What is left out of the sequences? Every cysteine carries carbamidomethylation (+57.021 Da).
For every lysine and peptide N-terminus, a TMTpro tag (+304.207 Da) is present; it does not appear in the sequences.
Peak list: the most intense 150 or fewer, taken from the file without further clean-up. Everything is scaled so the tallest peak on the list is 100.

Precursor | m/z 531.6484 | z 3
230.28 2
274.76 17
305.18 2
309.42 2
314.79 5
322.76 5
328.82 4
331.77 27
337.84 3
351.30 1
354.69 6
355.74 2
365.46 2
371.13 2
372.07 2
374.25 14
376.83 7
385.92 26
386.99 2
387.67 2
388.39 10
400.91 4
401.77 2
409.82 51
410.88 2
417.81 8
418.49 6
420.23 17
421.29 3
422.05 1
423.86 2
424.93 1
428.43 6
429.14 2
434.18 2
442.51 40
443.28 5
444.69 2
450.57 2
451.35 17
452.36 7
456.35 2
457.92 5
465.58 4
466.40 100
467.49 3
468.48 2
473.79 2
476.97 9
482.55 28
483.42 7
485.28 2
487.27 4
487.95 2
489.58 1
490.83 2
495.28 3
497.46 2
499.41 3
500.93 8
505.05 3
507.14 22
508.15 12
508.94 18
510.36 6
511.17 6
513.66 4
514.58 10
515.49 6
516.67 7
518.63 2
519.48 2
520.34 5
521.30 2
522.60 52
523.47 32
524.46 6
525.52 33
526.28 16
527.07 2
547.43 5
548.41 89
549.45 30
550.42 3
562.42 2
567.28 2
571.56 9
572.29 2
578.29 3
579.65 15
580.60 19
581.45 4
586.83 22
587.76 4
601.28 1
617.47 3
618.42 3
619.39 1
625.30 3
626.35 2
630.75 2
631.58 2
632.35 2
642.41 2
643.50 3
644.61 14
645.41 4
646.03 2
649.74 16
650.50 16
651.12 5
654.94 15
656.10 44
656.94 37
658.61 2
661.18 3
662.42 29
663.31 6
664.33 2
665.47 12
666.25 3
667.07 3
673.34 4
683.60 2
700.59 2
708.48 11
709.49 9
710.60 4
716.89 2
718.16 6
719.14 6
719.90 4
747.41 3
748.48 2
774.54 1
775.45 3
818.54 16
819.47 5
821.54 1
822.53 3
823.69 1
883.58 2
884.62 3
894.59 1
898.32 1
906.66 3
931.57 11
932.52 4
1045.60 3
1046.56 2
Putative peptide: DQNLRNPK
Match confidence: probable, 90%
Mods: only the fixed ones
Formula: C56[13C]14H119N17[15N]4O20
Precursor error: -3.6 ppm
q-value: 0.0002
Ions assigned: 274.76 = y2++ or b2++, 331.77 = y3++ or b3++, 388.39 = b4++, 409.82 = y4++, 420.23 = b1, 421.29 = b1 M+1, 451.35 = y1, 466.40 = b5++ or y5++, 520.34 = a2, 525.52 = precursor-H2O+++, 548.41 = y2, 549.45 = y2 M+1, 662.42 = y3, 663.31 = y3 M+1, 775.45 = b4, 818.54 = y4, 819.47 = y4 M+1, 931.57 = b5 or y5

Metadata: Species of origin: Homo sapiens. Biotin labeling (500 µM, 1 h), streptavidin pulldown, on-bead trypsin digestion, TMT10plex labeling, high-pH reversed-phase fractionation into 8 fractions; nano-LC C18 on Orbitrap Fusion with multinotch SPS-MS3; Proteome Discoverer 2.4. Recorded for this sample: strain: HEK293A; material: cells; extract: streptavidin pulldown of biotinylated proteins; multiplexed conditions: Galphaq(Q209L)-TurboID, Galphaq(wild type)-TurboID, TurboID-CaaX control. The peptides come from proteins digested with trypsin. Instrument = Orbitrap Fusion; fragmentation = CID. Fragment masses are of low resolution, good to about 0.5 m/z.